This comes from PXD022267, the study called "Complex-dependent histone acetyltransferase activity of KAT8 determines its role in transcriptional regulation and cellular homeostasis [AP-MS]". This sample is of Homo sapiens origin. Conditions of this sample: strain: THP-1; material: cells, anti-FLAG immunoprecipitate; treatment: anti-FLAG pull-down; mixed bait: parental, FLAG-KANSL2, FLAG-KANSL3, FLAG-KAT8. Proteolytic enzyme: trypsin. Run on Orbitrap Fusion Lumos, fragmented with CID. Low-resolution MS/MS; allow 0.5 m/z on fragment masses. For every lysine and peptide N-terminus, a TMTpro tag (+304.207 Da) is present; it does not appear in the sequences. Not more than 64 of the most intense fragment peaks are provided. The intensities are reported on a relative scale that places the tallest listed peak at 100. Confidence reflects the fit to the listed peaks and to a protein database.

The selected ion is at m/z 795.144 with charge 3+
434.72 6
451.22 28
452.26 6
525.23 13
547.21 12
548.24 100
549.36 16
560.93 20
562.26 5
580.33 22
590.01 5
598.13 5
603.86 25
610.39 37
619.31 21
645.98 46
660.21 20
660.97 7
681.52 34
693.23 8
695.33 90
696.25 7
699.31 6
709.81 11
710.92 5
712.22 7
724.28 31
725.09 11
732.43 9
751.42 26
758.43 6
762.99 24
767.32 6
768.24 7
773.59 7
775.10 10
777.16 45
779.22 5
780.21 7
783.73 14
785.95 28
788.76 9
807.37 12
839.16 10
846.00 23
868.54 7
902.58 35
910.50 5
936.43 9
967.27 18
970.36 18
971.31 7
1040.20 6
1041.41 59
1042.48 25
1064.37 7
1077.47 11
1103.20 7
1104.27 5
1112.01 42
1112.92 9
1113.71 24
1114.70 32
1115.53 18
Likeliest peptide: MKPQLLQENLEK
Posterior probability: 99%
PTMs: only the fixed ones; Molecular formula: C88[13C]21H186N20[15N]6O29S; Monoisotopic mass: 2382.4126 Da; Intensity explained: 24%; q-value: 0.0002; Organism: Homo sapiens; Neutral mass: 2382.410 Da
Ions assigned:
434.72 6 none
451.22 28 y1
452.26 6 y1 M+1
525.23 13 none
547.21 12 none
548.24 100 none
549.36 16 none
560.93 20 none
562.26 5 y2-H2O
580.33 22 y2
590.01 5 none
598.13 5 none
603.86 25 b5 2+
610.39 37 none
619.31 21 none
645.98 46 y8 2+
660.21 20 none
660.97 7 none
681.52 34 none
693.23 8 y3
695.33 90 none
696.25 7 none
699.31 6 none
709.81 11 y9 2+
710.92 5 none
712.22 7 none
724.28 31 b7 2+
725.09 11 none
732.43 9 none
751.42 26 none
758.43 6 y10 2+
762.99 24 none
767.32 6 none
768.24 7 none
773.59 7 none
775.10 10 none
777.16 45 none
779.22 5 none
780.21 7 none
783.73 14 none
785.95 28 none
788.76 9 none
807.37 12 y4
839.16 10 none
846.00 23 b9 2+
868.54 7 b2
902.58 35 b10 2+
910.50 5 none
936.43 9 y5
967.27 18 b11 2+
970.36 18 none
971.31 7 none
1040.20 6 none
1041.41 59 none
1042.48 25 none
1064.37 7 none
1077.47 11 none
1103.20 7 none
1104.27 5 none
1112.01 42 none
1112.92 9 none
1113.71 24 none
1114.70 32 none
1115.53 18 none